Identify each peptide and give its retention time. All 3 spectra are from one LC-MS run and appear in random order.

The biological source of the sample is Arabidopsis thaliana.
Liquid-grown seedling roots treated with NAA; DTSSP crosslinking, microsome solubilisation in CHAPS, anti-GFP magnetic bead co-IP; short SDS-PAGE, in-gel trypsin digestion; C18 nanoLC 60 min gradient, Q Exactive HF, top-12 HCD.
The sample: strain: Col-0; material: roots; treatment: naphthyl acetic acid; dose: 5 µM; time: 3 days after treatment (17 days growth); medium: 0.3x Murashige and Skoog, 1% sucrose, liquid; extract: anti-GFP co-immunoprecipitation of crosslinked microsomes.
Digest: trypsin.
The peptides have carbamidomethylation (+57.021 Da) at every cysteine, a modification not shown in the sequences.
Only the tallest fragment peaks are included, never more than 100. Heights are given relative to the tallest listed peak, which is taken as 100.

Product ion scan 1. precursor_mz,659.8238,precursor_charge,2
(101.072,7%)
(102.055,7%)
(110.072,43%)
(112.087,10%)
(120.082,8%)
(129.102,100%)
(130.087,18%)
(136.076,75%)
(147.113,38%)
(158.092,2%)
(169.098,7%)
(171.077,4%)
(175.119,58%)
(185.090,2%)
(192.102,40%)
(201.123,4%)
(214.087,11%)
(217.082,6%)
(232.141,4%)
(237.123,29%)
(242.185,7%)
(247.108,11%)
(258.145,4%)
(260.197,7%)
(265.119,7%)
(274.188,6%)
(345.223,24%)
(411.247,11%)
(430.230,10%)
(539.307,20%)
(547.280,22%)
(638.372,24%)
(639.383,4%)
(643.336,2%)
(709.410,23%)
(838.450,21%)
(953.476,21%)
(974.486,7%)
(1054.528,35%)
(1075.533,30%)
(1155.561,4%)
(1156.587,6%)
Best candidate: YTTDEAVQHVR
Probability: 99%
Identified fragments: immonium Y (136.076), y1 (175.119), immonium H (110.072), y9 (1054.528), a2 (237.123), y5 (638.372), y6 (709.410), y7 (838.450), y8 (953.476), y4 (539.307), b2-H2O (247.108), y3 (411.247), immonium R-NH3 (112.087), b2 (265.119), immonium Q (101.072), immonium E (102.055), int. TD (217.082), y2 (274.188), y10 (1155.561), y1-NH3 (158.092)
RT: 30.7 min

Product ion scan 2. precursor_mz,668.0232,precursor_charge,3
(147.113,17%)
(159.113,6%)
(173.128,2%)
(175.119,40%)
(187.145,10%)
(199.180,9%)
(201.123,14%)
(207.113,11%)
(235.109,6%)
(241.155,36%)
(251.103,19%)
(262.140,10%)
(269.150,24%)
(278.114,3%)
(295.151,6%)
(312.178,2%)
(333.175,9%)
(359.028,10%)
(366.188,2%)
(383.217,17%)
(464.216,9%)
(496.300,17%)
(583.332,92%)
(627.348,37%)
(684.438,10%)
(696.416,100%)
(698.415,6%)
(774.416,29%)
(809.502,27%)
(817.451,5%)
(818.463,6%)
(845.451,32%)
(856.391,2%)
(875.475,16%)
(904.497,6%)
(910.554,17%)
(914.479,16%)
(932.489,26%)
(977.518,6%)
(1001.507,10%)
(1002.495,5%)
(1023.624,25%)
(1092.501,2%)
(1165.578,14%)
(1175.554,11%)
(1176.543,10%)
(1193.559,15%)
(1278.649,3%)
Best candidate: IIREDFASCTIISIAHR
Probability: 99%
Identified fragments: y6 (696.416), y5 (583.332), y1 (175.119), b5 (627.348), b7 (845.451), b6 (774.416), y7 (809.502), b8 (932.489), y3 (383.217), y4 (496.300), y8 (910.554), b16++ (914.479), b10 (1193.559), int. IS (201.123), b10-H2O (1175.554), b10-NH3 (1176.543), a2 (199.180), y2-NH3 (295.151), a8 (904.497), int. IS-CO (173.128), y3-NH3 (366.188), y2 (312.178), b9 (1092.501)
RT: 61.6 min

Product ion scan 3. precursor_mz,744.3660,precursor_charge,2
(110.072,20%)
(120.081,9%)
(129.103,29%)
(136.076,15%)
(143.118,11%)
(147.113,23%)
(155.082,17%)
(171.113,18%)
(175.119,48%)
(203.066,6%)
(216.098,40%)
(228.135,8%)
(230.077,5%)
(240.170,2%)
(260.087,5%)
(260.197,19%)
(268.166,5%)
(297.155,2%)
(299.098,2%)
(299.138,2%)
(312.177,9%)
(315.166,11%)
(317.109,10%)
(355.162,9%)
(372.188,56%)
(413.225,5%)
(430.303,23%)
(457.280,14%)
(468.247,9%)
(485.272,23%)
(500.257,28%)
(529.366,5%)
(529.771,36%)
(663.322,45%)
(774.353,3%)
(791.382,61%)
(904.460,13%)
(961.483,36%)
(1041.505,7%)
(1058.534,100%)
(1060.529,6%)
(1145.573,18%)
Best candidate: LGGDSPGIQYSTHR
Probability: 99%
Identified fragments: y9 (1058.534), y6 (791.382), y1 (175.119), y5 (663.322), y8 (961.483), y9++ (529.771), y4 (500.257), immonium H (110.072), y10 (1145.573), b2 (171.113), int. PG (155.082), immonium Y (136.076), y7 (904.460), a2 (143.118), int. GGDS (317.109), y2 (312.177), b3 (228.135), y9-NH3 (1041.505), int. DS (203.066), int. PGI (268.166), y3 (413.225), int. GGD (230.077), int. GDS (260.087), y6-NH3 (774.353)
RT: 35.2 min